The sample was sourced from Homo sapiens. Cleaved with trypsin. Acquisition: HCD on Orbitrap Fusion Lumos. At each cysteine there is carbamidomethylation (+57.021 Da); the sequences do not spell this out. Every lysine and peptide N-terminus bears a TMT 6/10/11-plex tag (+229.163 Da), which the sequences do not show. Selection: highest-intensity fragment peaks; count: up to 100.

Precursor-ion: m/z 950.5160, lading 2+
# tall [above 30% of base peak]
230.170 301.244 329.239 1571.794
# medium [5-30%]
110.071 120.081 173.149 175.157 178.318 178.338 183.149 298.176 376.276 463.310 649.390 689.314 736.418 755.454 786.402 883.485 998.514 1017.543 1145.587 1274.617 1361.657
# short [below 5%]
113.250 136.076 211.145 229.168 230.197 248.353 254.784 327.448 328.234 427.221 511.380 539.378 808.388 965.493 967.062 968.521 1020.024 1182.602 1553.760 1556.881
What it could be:
1) VPLSEFDFSWSK: 0.99
Modifications: only the fixed ones
Precursor mass error: -0.5 ppm
Intensity explained: 81%
Bonds covered: 10 of 11
Source protein: ATP-dependent RNA helicase DDX18 (DDX18, Q9NVP1)
Species: Homo sapiens
Residues the ladder does not order: P2-L3
Explained peaks:
m/z 120.081: F immonium
m/z 183.149: internal PL-28
m/z 211.145: internal PL
m/z 230.170: tag ion
m/z 298.176: internal PLS
m/z 301.244: a1
m/z 329.239: b1
m/z 376.276: y1
m/z 427.221: internal PLSE
m/z 463.310: y2
m/z 511.380: a3
m/z 539.378: b3
m/z 649.390: y3
m/z 689.314: internal PLSEFD
m/z 736.418: y4
m/z 755.454: b5
m/z 786.402: y11^2+
m/z 883.485: y5
m/z 998.514: y6
m/z 1017.543: b7
m/z 1145.587: y7
m/z 1274.617: y8
m/z 1361.657: y9
m/z 1553.760: y11-18
m/z 1571.794: y11